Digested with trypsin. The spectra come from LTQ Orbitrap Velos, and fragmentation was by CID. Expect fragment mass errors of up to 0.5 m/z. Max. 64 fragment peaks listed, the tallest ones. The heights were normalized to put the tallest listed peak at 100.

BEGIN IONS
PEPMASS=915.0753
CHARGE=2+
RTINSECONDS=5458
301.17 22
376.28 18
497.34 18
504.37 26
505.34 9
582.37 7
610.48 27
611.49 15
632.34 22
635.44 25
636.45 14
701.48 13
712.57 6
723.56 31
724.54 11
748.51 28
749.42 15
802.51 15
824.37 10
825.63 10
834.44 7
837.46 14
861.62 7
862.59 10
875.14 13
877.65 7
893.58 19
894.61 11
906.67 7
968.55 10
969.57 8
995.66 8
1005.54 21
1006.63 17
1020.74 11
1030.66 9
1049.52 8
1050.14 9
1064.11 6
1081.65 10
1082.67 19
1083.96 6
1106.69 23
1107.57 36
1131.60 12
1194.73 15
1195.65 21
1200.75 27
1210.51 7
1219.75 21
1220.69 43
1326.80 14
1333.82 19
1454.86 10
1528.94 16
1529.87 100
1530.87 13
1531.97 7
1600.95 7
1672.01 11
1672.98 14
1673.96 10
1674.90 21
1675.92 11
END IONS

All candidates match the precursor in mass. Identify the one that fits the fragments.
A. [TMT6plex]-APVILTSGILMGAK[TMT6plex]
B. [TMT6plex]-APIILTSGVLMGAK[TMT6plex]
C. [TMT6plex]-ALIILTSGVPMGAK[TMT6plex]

A

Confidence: 99%
Peaks accounted for: 301.17 b1 | 376.28 y1 | 497.34 b3 | 504.37 y3 | 505.34 y3 isotope | 582.37 a4 | 610.48 b4 | 635.44 y4 | 723.56 b5 | 724.54 b5 isotope | 748.51 y5 | 749.42 y5 isotope | 861.62 y6 | 893.58 b7-H2O | 894.61 b7-H2O isotope | 968.55 b8 | 969.57 b8 isotope | 1005.54 y8 | 1006.63 y8 isotope | 1081.65 b9 | 1106.69 y9 | 1194.73 b10 | 1219.75 y10 | 1528.94 y13